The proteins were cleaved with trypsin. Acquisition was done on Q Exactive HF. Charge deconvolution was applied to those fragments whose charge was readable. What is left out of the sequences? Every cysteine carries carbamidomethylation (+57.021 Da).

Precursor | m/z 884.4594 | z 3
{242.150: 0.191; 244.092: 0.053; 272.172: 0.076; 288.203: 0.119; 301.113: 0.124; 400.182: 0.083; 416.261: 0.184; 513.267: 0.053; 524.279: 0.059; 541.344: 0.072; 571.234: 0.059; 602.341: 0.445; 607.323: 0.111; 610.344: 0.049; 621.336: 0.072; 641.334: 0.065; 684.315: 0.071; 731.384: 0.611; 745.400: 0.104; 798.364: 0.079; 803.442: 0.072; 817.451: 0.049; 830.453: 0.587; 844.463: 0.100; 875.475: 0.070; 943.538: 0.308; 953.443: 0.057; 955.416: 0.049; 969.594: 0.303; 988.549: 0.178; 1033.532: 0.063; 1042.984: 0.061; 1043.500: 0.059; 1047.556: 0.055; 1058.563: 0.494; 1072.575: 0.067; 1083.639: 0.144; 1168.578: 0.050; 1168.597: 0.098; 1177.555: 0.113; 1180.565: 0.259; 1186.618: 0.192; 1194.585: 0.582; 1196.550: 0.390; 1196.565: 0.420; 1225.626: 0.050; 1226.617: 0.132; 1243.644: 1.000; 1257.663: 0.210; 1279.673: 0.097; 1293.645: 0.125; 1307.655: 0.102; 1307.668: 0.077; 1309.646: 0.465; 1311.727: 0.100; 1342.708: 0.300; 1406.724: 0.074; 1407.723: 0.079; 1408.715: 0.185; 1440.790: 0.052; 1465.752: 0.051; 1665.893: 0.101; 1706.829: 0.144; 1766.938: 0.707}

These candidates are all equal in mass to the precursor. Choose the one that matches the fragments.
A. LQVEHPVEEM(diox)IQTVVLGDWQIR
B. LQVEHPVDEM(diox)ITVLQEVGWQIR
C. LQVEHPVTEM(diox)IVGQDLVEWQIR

C, which is LQVEHPVTEM(diox)IVGQDLVEWQIR. Compare the matched b and y ions: 6 for A, 6 for B and 17 for C.

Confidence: 90%
Labelled peaks: y2 at 288.203 | y3 at 416.261 | y4 at 602.341 | y5 at 731.384 | y6 at 830.453 | y7 at 943.538 | y8 at 1058.563 | y9 at 1186.618 | y10 at 1243.644 | y11 at 1342.708 | b2 at 242.150 | b5 at 607.323 | b7 at 803.442 | b9 at 1033.532 | b10 at 1196.565 | b11 at 1309.646 | b12 at 1408.715 | y10-H2O at 1225.626 | y10-NH3 at 1226.617 | internal QD at 244.092 | internal GQD at 301.113 | internal VGQD at 400.182